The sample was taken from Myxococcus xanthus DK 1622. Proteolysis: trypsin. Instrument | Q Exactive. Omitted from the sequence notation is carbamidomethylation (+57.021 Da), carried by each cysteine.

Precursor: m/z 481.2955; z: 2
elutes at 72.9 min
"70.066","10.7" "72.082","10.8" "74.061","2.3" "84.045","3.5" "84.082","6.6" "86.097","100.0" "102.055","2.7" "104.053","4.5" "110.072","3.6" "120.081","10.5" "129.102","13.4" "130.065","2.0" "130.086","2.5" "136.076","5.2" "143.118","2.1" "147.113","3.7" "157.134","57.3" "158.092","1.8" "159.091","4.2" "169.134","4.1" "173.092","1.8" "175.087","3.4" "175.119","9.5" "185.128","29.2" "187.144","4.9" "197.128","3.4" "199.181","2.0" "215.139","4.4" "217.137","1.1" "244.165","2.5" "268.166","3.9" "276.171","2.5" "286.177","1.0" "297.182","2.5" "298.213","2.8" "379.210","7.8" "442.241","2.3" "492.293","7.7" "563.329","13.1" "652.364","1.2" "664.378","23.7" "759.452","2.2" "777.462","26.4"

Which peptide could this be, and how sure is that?
AILTALGFR
Probability: 99%

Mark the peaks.
175.119 [y1]; 379.210 [y3]; 492.293 [y4]; 563.329 [y5]; 664.378 [y6]; 777.462 [y7]; 185.128 [b2]; 298.213 [b3]; 158.092 [y1-NH3]; 759.452 [y7-H2O]; 157.134 [a2]; 173.092 [internal-TA]; 187.144 [internal-LT-CO]; 197.128 [internal-LT-H2O]; 215.139 [internal-LT]; 268.166 [internal-LTA-H2O]; 286.177 [internal-LTA]; 74.061 [imm. T]; 86.097 [imm. L/I]; 120.081 [imm. F]

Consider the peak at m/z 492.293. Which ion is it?
That's y4 at m/z 492.293, in other words the last 4 residues (LGFR), charge 1+.

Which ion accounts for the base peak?
The peak at m/z 86.097 is assigned to imm. L/I, which represents the immonium ion of leucine or isoleucine.

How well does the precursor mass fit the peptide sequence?
The calculated value is m/z 481.2951, and the resulting error is +0.8 ppm.

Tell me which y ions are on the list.
y1, y3, y4, y5, y6 and y7.